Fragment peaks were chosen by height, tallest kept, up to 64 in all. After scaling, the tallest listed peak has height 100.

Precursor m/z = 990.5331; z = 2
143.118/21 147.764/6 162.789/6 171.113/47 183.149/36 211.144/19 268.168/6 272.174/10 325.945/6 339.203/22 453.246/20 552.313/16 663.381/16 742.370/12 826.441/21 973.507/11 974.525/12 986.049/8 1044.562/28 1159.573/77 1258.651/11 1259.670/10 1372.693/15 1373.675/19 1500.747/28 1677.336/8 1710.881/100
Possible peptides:
1. AVVPIQNVDAFYQAFGIK - 0.99
Modifications: none | Matched intensity: 85% | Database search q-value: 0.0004 | Species: Flavobacterium johnsoniae | Measured neutral mass: 1979.052 Da
Matched peaks:
| m/z | ion |
|---|---|
| 663.381 | y6 |
| 826.441 | y7 +Y |
| 973.507 | y8 +F |
| 1044.562 | y9 +A |
| 1159.573 | y10 +D |
| 1258.651 | y11 +V |
| 1372.693 | y12 +N |
| 1500.747 | y13 +Q |
| 1710.881 | y15 +PI |
| 171.113 | b2 +AV |
| 742.370 | y13-NH3++ |
| 143.118 | a2 |
| 183.149 | internal-PI-CO |
| 211.144 | internal-PI |
| 339.203 | internal-PIQ |
| 453.246 | internal-PIQN |
| 552.313 | internal-PIQNV |

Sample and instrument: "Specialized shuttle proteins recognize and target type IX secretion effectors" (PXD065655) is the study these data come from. Biological source: Flavobacterium johnsoniae. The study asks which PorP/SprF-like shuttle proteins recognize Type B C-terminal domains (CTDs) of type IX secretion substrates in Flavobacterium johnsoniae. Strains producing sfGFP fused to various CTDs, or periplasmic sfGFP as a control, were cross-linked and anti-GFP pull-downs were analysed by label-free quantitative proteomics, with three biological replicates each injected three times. Sample details: strain: CJ1827 (streptomycin-resistant derivative of ATCC 17061); material: cell lysate; medium: Casitone Yeast Extract (CYE); extract: anti-GFP co-immunoprecipitation after DSSO cross-linking. Protein digestion was performed with trypsin. Run on Q Exactive Plus. Where isotope peaks gave a fragment's charge, it was converted to its singly charged m/z.